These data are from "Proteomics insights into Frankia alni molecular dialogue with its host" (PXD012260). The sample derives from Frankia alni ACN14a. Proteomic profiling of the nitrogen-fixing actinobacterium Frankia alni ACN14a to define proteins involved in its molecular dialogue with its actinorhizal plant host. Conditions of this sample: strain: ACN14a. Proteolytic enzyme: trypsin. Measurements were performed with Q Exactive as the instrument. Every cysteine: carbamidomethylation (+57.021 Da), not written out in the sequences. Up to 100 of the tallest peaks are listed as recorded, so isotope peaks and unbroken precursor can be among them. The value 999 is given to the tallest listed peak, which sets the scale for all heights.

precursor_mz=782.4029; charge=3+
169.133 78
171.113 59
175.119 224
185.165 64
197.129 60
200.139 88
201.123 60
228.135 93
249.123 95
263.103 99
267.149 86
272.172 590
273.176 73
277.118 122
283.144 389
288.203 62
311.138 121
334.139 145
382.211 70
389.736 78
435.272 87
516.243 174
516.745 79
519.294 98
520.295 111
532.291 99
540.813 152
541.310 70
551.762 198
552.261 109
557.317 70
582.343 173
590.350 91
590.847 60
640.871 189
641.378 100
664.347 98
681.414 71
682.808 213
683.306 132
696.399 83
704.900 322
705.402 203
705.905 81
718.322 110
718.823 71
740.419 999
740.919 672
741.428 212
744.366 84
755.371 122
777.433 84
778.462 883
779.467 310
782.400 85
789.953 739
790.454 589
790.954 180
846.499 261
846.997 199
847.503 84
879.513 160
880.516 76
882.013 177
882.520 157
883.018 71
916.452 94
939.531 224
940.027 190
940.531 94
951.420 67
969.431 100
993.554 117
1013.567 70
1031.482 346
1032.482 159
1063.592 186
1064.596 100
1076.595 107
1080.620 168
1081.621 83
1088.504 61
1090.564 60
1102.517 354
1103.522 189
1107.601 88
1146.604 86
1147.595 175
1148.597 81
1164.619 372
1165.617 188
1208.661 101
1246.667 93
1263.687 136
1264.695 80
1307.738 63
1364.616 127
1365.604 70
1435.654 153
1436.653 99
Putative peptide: FYTSAGNLDIVGNNTPVFFIR
Confidence in the match: 0.99
Other candidates: none
PTMs: none; Mass error: +0.7 ppm; Intensity explained: 26%; Bonds covered: 13 of 20; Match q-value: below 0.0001; Protein match: Catalase (katA, Q0RKZ4); Observed mass: 2344.187 Da; Order not fixed by the main ion series: F1-Y2, T3-D9
Identified fragments: 175.12 (y1); 283.14 (a2); 288.20 (y2); 311.14 (b2); 389.74 (y6^2); 435.27 (y3); 582.34 (y4); 681.41 (y5); 778.46 (y6); 779.47 (y6 iso1); 782.40 (precursor^3); 879.51 (y7); 880.52 (y7 iso1); 951.42 (b9-18); 969.43 (b9); 993.55 (y8); 1090.56 (y9-17); 1107.60 (y9); 1146.60 (y10-18); 1147.60 (y10-17); 1148.60 (y10-17 iso1); 1164.62 (y10); 1165.62 (y10 iso1); 1246.67 (y11-17); 1263.69 (y11); 1264.70 (y11 iso1)